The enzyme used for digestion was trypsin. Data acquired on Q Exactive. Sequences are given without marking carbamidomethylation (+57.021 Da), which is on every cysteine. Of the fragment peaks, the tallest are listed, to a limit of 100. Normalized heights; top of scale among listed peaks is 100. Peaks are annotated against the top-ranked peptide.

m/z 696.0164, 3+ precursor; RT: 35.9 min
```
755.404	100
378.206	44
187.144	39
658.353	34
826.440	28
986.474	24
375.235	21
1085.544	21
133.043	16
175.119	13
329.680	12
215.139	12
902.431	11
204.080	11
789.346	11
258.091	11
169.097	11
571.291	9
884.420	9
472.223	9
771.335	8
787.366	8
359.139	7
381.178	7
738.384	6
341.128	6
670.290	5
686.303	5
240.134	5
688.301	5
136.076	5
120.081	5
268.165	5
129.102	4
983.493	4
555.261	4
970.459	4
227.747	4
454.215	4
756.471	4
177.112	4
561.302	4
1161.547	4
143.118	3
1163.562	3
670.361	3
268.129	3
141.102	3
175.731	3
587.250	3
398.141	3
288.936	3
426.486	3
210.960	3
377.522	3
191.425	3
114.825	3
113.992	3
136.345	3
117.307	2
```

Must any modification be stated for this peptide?
None to report.

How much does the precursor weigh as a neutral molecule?
It comes to 2085.027 Da, via (m/z − 1.00728) × 3.

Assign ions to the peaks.
175.119 is y1, 375.235 is y3, 561.302 is y5, 658.353 is y6, 329.680 is y6^2+, 755.404 is y7, 378.206 is y7^2+, 826.440 is y8, 986.474 is y9, 1085.544 is y10, 215.139 is b2, 688.301 is b6, 789.346 is b7, 902.431 is b8, 738.384 is y7-NH3, 670.290 is b6-H2O, 771.335 is b7-H2O, 884.420 is b8-H2O, 983.493 is b9-H2O, 187.144 is a2, 141.102 is internal AP-CO, 169.097 is internal AP, 258.091 is internal PC, 341.128 is internal PCT-H2O, 359.139 is internal PCT, 381.178 is internal PPAD, 472.223 is internal PCTL, 571.291 is internal PCTLV, 670.361 is internal PCTLVV, 133.043 is imm(C(cam))

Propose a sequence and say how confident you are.
TLTDPCTLVVCAPPADSLR
Posterior probability: 0.99

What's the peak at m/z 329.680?
m/z 329.680 represents y6^2+, namely the last 6 residues (PADSLR), charge 2+.

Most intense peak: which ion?
m/z: 755.404 | Ion: y7 | Description: the last 7 residues (PPADSLR), charge 1+

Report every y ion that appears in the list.
y1, y3, y5, y6, y7, y8, y9 and y10.

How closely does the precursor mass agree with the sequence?
The theoretical value, m/z 696.0151, yields a relative error of +1.9 ppm.